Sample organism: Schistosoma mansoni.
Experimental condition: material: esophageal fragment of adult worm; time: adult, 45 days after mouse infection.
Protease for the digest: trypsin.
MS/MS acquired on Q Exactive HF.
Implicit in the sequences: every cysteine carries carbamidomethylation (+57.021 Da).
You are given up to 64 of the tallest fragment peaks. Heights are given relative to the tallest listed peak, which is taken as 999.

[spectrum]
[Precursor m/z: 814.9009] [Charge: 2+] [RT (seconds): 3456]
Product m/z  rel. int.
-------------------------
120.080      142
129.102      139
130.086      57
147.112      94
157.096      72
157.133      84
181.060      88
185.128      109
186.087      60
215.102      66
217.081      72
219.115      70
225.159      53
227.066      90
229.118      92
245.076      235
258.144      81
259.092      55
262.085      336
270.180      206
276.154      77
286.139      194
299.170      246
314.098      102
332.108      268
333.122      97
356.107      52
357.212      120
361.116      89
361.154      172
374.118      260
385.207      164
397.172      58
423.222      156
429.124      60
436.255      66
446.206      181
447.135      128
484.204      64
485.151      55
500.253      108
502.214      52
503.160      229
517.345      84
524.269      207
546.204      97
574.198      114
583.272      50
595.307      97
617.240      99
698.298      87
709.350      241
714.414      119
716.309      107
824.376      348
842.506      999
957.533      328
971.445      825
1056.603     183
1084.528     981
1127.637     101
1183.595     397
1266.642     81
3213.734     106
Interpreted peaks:
1084.53 → y9
971.45 → y8
1183.60 → y10
824.38 → y7
299.17 → b3
709.35 → y6
524.27 → y4
446.21 → b4
361.15 → NM[+15.9949]V internal
423.22 → y3
120.08 → imm. F
129.10 → y1-H2O
185.13 → b2
595.31 → y5
333.12 → ANM[+15.9949] internal
147.11 → y1
157.13 → a2
258.14 → y2-H2O
276.15 → y2
130.09 → y1-NH3
Peptide matches:
  LANM[+15.9949]VLFDNATFEK | 99%
PTMs: oxidation on M4
Calculated mass: 1627.7916 Da
Precursor mass error: -2.7 ppm
Matched intensity: 44%
Cleavages seen: 12 of 13
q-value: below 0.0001
Neutral mass: 1627.787 Da
Order taken from the database: L1-A2